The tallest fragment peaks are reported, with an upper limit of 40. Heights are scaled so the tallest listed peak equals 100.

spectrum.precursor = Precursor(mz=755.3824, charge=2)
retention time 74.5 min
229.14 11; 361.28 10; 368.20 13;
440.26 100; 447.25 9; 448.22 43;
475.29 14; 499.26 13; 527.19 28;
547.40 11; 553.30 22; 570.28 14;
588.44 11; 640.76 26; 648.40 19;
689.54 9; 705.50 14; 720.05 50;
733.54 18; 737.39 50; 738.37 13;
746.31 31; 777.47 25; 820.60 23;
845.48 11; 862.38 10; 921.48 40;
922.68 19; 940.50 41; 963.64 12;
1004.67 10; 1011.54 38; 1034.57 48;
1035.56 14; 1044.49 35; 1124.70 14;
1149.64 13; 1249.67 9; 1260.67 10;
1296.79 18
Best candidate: (+57.02)-GVTAIAYETVSEGR
Confidence in the match: 65%
Precursor neutral mass: 1508.750 Da
Peak annotations: y(3)+ = 361.28, y(4)+ = 448.22, y(5)+ = 547.40, y(6)+ = 648.40, y(7)+ = 777.47, y(8)+ = 940.50, y(9)+ = 1011.54, y(10)+ = 1124.70, y(12)+ = 1296.79, b(5)+ = 499.26, b(6)+ = 570.28, b(7)+ = 733.54, b(8)+ = 862.38, b(9)+ = 963.64, b(11)+ = 1149.64, y(13)-H2O++ = 689.54, b(4)-H2O+ = 368.20, b(10)-H2O+ = 1044.49, b(12)-H2O+ = 1260.67, a(7)+ = 705.50, parent-H2O++ = 746.31

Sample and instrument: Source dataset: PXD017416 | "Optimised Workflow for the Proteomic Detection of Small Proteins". Species of origin: Bacillus subtilis subsp. subtilis str. 168. Conditions of this sample: strain: 168 trp+; material: cells; extract: trypsin digest; method: LTQ Orbitrap Elite, CID. Digest: trypsin. MS/MS fragmentation: CID. Fragment tolerance: 0.5 m/z.